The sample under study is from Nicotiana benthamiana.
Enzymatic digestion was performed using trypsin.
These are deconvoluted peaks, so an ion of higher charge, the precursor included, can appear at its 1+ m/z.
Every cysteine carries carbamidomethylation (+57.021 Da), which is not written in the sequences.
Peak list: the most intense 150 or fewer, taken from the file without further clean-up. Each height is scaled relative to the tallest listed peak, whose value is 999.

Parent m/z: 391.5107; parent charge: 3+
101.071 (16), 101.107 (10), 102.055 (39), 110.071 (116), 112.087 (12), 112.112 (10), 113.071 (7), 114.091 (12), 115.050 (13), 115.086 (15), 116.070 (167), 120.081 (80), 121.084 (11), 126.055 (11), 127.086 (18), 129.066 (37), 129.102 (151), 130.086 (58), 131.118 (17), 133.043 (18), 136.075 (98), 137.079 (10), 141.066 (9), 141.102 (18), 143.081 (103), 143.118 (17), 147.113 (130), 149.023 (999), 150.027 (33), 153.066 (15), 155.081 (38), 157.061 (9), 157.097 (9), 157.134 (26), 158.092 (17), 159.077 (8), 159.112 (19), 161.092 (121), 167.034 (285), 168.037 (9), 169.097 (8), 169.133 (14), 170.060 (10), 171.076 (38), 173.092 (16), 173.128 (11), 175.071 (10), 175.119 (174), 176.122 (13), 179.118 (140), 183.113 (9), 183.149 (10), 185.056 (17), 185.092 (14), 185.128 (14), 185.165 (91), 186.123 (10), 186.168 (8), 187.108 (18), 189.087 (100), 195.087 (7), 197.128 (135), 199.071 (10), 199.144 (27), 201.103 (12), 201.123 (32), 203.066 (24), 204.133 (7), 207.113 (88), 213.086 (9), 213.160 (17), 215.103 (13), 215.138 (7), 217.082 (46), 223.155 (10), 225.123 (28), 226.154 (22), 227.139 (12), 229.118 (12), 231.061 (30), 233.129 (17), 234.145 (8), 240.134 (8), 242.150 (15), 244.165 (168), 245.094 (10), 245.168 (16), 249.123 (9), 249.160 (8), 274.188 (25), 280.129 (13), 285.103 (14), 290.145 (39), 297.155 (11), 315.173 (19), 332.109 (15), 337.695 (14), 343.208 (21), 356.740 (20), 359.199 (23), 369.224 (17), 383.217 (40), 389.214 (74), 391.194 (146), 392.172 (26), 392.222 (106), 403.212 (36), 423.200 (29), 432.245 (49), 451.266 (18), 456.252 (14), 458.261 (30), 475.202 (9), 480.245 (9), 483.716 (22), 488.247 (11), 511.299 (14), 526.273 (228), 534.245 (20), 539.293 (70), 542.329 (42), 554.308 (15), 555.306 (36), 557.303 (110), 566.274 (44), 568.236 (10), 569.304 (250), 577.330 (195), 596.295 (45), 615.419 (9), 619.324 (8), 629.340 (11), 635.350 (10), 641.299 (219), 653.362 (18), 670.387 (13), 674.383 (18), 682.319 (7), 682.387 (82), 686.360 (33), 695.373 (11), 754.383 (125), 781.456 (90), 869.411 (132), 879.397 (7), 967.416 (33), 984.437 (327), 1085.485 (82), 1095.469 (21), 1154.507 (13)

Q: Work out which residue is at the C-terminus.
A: Residue: arginine (R).

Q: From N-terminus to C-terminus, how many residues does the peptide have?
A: 10 amino acid residues.

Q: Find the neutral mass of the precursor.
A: (m/z − 1.00728) × 3 = 1171.510 Da.

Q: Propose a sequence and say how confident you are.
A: STDDLDHVDR (99%)

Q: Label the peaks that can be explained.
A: 110.07 (immonium H), 112.09 (immonium R-NH3), 158.09 (y1-NH3), 161.09 (a2), 171.08 (b2-H2O), 175.12 (y1), 176.12 (y1 isotope), 189.09 (b2), 290.15 (y2), 332.11 (internal TDD), 389.21 (y3), 483.72 (y8-H2O^2+), 526.27 (y4), 534.25 (y9-H2O^2+), 641.30 (y5), 754.38 (y6), 869.41 (y7), 967.42 (y8-NH3), 984.44 (y8), 1085.49 (y9)

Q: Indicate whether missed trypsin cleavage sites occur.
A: None present.